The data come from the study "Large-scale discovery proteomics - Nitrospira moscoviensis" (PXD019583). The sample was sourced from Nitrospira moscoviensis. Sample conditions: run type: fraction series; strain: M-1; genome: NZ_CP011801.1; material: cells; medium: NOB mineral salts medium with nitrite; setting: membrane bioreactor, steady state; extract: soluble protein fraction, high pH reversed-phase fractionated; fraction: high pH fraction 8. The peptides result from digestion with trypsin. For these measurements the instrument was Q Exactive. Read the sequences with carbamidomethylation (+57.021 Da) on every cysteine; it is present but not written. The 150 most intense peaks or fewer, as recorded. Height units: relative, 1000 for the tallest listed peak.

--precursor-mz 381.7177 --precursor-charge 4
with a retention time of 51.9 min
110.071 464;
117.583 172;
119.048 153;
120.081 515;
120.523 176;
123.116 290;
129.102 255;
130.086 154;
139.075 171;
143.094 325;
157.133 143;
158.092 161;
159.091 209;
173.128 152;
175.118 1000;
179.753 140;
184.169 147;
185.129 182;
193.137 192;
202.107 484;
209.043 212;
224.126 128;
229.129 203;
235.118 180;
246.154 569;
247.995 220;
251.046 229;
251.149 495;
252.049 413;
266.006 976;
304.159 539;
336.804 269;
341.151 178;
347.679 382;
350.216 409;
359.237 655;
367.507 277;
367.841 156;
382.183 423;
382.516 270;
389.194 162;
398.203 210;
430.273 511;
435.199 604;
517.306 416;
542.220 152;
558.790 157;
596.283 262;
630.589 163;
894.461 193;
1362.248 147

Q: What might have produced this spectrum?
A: KAEHLDTVLSALAR 0.99

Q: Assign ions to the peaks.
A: 110.07 [immonium H], 158.09 [y1-NH3], 175.12 [y1], 229.13 [y2-NH3], 246.15 [y2], 347.68 [b6^2+], 359.24 [y3], 389.19 [b7-H2O^2+], 398.20 [b7^2+], 430.27 [y4], 517.31 [y5], 894.46 [b8]